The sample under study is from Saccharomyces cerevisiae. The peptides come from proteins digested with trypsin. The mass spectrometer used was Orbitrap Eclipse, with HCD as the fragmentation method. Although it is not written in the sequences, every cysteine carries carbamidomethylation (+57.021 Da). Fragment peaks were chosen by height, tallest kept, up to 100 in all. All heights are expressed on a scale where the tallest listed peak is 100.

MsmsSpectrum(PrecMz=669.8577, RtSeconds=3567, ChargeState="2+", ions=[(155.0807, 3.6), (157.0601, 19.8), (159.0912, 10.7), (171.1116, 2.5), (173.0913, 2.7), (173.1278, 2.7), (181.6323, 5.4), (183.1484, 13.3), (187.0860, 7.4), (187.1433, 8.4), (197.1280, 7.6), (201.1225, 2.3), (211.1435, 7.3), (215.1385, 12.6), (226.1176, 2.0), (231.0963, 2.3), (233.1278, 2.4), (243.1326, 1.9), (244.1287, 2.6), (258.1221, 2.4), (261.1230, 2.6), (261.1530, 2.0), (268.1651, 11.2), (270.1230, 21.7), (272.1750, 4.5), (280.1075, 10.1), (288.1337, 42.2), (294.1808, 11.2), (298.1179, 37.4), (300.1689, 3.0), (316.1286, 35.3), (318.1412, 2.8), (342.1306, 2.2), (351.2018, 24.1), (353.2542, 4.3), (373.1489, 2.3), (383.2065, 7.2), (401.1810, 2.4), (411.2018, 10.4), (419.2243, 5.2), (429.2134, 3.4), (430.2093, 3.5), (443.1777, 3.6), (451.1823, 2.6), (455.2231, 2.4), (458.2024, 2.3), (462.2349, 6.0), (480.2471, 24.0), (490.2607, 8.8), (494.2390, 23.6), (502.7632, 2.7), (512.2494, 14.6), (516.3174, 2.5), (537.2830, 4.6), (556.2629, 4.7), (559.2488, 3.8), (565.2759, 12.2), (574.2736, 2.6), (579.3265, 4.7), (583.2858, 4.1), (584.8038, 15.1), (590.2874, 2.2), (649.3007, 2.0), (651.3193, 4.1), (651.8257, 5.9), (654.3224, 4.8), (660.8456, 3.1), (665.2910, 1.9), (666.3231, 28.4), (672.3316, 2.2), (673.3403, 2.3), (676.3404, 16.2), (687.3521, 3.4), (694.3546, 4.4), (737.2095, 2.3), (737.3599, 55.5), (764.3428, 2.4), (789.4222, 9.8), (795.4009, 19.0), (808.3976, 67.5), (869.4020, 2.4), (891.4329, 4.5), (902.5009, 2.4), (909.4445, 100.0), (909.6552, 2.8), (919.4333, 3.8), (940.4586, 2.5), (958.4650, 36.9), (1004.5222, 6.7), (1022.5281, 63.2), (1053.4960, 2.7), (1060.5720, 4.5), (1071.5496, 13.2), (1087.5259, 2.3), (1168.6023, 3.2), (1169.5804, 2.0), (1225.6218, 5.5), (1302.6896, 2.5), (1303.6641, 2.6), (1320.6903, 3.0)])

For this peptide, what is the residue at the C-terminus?
K, that is, lysine.

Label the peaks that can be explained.
imm W (159.0912); b2 (171.1116); b3 (268.1651); y2 (294.1808); y4 (579.3265); y9++ (584.8038); parent-H2O++ (660.8456); y5-H2O (676.3404); y5 (694.3546); y6 (795.4009); y7-H2O (940.4586); y7 (958.4650); y8 (1071.5496); y9 (1168.6023); y10 (1225.6218)

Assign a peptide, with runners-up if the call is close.
LGPLYTDVWFK - very strong, 99%

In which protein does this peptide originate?
SAGA complex subunit NGG1 (NGG1, P32494), residues 345 to 355.

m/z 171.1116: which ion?
m/z 171.1116 is labelled b2, which refers to the first 2 residues (LG), charge 1+.

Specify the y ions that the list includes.
y2, y4, y5, y6, y7, y8, y9 and y10.

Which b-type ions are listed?
b2 and b3.